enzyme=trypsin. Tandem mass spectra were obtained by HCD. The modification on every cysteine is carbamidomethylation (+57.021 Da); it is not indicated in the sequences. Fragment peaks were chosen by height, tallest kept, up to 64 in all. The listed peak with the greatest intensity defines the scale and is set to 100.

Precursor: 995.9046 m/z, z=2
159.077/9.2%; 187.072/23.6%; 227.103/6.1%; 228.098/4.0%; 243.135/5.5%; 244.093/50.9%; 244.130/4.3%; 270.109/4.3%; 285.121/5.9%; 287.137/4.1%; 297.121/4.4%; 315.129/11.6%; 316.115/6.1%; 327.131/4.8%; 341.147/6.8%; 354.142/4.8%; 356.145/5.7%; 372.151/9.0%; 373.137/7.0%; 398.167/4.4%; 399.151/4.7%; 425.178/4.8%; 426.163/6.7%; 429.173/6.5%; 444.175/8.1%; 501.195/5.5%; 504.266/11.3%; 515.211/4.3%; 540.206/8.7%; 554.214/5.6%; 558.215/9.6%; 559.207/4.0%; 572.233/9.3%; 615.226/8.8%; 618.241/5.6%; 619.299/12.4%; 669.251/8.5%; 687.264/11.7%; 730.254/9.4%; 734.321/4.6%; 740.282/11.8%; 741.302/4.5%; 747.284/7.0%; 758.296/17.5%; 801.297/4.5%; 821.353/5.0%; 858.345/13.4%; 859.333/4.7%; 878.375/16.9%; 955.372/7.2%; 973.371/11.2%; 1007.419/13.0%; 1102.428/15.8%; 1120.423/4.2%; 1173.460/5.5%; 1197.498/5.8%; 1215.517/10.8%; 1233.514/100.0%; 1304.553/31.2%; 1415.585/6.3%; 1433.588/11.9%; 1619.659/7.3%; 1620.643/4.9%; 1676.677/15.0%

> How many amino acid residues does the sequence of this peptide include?
It has 20 residues.

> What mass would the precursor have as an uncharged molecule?
Evaluating 2 × (m/z − 1.00728) gives 1989.795 Da.

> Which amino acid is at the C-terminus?
L/I (leucine or isoleucine).

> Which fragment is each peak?
y4+ = 504.266; y5+ = 619.299; y6+ = 734.321; y7+ = 821.353; y8+ = 878.375; y9+ = 1007.419; y11+ = 1233.514; y12+ = 1304.553; y13+ = 1433.588; y15+ = 1619.659; y16+ = 1676.677; b2+ = 187.072; b3+ = 244.093; b4+ = 315.129; b5+ = 372.151; b6+ = 429.173; b7+ = 558.215; b8+ = 687.264; b9+ = 758.296; y2-H2O+ = 243.135; y13-H2O+ = 1415.585; b4-H2O+ = 297.121; b5-H2O+ = 354.142; b7-H2O+ = 540.206; b8-H2O+ = 669.251; b9-H2O+ = 740.282; a2+ = 159.077; a4+ = 287.137; int. PE = 227.103; int. DK = 244.130; int. GEE = 316.115; int. PEE = 356.145; int. GGEE = 373.137; int. PEEGSD = 615.226

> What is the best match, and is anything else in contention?
1. DAGAGGEEAPEEGSDDKDEL (firm)